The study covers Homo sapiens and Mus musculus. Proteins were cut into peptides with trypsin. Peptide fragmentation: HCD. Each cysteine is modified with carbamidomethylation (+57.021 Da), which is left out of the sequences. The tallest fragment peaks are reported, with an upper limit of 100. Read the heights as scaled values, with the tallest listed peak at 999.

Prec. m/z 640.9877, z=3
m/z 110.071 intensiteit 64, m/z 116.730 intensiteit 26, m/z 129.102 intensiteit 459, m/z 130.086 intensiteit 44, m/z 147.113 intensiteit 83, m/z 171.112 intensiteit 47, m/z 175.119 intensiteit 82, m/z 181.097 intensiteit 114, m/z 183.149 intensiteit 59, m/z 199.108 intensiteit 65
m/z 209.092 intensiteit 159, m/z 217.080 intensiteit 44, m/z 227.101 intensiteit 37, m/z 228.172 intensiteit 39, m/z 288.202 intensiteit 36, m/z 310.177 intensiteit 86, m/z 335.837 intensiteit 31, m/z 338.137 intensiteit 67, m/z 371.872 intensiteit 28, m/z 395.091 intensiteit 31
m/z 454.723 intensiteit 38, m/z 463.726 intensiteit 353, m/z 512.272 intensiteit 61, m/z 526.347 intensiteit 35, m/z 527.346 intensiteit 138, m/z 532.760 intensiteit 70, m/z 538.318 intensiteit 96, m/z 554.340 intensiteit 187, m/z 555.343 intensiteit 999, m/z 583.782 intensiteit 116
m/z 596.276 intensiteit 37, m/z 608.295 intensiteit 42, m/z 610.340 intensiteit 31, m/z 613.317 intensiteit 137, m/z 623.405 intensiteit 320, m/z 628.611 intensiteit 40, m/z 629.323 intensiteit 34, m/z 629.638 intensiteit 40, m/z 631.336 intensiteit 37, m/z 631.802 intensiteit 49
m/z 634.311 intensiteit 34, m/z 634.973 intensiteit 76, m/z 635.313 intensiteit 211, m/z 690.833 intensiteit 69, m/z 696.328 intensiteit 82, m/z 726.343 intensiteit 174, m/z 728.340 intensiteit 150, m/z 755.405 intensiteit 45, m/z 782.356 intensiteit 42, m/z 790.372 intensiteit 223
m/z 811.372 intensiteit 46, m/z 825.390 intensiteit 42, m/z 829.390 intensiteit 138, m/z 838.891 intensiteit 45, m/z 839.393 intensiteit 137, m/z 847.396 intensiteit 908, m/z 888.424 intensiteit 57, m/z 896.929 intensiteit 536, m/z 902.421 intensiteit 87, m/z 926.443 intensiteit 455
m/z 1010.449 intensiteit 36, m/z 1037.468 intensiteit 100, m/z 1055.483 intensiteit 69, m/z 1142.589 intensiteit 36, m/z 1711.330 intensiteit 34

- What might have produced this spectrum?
  KVNQAVDRAQDEYTQR
Probability: 99%

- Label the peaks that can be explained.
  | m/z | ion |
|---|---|
| 175.119 | y(1) |
| 228.172 | b(2) |
| 583.782 | y(9)^2 |
| 613.317 | b(11)^2 |
| 635.313 | prec-NH3^3 |
| 690.833 | y(11)^2 |
| 696.328 | y(5) |
| 726.343 | y(12)^2 |
| 755.405 | b(7) |
| 790.372 | y(13)^2 |
| 811.372 | y(6) |
| 838.891 | y(14)-NH3^2 |
| 847.396 | y(14)^2 |
| 888.424 | y(15)-NH3^2 |
| 896.929 | y(15)^2 |
| 1010.449 | y(8) |
Likely interfering peptide: EPEPTDTTTYK, 2+, precursor 641.29. Ions: y(1) 147.113, b(2) 227.101, y(2) 310.177, y(4) 512.272, y(6) 728.340, y(7) 829.390, y(8) 926.443, y(9) 1055.483